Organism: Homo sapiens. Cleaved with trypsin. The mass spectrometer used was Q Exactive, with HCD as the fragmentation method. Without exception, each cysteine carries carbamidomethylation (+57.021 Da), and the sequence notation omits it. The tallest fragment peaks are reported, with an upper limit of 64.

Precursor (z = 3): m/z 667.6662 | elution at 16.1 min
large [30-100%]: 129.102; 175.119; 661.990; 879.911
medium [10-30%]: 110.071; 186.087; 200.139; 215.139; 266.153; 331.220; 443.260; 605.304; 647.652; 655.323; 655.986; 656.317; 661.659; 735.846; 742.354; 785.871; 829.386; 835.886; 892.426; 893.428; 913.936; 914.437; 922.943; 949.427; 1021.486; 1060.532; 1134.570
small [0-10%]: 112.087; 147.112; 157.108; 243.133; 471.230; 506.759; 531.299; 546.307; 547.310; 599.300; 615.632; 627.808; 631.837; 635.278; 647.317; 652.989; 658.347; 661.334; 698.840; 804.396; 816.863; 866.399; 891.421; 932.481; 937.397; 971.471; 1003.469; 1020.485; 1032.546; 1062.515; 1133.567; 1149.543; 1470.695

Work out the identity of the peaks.
175.119 → y1 +R
331.220 → y2 +R
531.299 → y4 +AE
266.153 → y4++
804.396 → y7 +GTD
471.230 → y8++ +H
816.863 → y14++
866.399 → y15++ +V
922.943 → y16++ +L
615.632 → y16+++
932.481 → b8
1060.532 → b9 +Q
599.300 → b10++ +H
627.808 → b11++ +G
1470.695 → b13 +TD
735.846 → b13++
835.886 → b15++ +AE
913.936 → b16++ +R
157.108 → y1-H2O
914.437 → y16-NH3++
661.659 → precursor-H2O+++
661.990 → precursor-NH3+++
186.087 → int. QG
110.071 → Imm-H
112.087 → Imm-R-NH3

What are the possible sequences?
RLVACFQGQHGTDAERR
Est. probability: 99%
Could also be: nothing close